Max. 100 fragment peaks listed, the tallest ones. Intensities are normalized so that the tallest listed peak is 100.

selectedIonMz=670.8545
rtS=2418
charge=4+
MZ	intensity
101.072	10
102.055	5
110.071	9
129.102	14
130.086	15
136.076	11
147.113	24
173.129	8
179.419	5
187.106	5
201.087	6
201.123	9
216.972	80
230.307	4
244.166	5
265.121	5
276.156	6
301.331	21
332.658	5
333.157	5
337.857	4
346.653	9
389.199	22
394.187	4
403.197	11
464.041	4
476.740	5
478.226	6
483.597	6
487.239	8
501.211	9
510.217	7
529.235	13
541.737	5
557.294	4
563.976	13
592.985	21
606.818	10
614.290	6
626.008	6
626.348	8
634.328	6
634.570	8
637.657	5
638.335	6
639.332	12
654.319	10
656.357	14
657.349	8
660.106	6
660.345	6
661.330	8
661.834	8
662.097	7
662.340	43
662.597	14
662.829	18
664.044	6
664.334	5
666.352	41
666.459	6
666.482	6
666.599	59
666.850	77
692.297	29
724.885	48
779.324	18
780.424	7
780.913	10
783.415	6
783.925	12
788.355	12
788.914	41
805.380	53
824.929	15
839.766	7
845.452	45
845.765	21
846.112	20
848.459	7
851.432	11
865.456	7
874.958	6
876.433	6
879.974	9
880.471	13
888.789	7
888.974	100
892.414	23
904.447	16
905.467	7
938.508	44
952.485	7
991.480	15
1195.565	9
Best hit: QERDYLVSLQHQRQEQRPLEK
Estimated probability: 99%
Modified residues: none
Theoretical neutral mass: 2679.3841 Da
Mass error: +1.8 ppm
Matched intensity: 58%
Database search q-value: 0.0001
From protein: Traf2 and NCK-interacting protein kinase (Tnik, P83510)
Location: 466-486
Measured neutral mass: 2679.389 Da
Explained peaks: a1 101.072 | Imm-E 102.055 | Imm-H 110.071 | y1-H2O 129.102 | y1-NH3 130.086 | Imm-Y 136.076 | y1 147.113 | internal-SL-CO 173.129 | internal-VS 187.106 | internal-SL 201.123 | b4 2+ 265.121 | y2 276.156 | b5 2+ 346.653 | b6-H2O 2+ 394.187 | b6 2+ 403.197 | y11 3+ 483.597 | b8-H2O 2+ 487.239 | b4 529.235 | y13 3+ 563.976 | y14 3+ 592.985 | y15 3+ 626.008 | y15 3+ isotope 626.348 | b15 3+ 637.657 | y10 2+ 656.357 | prec-H2O 4+ 666.352 | prec-NH3 4+ 666.599 | prec-NH3 4+ isotope 666.850 | b5 692.297 | y11 2+ 724.885 | b6-NH3 788.355 | y12 2+ 788.914 | b6 805.380 | y13 2+ 845.452 | y14-H2O 2+ 879.974 | y14-NH3 2+ 880.471 | y14 2+ 888.974 | b7 904.447 | y15 2+ 938.508 | b8 991.480

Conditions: The sample was obtained from Mus musculus. Conditions of this sample: strain: C57BL/10J; extract: SDS lysate, MED FASP LysC and trypsin digest. Enzyme: trypsin. Precursors were fragmented using HCD; instrument: Q Exactive HF.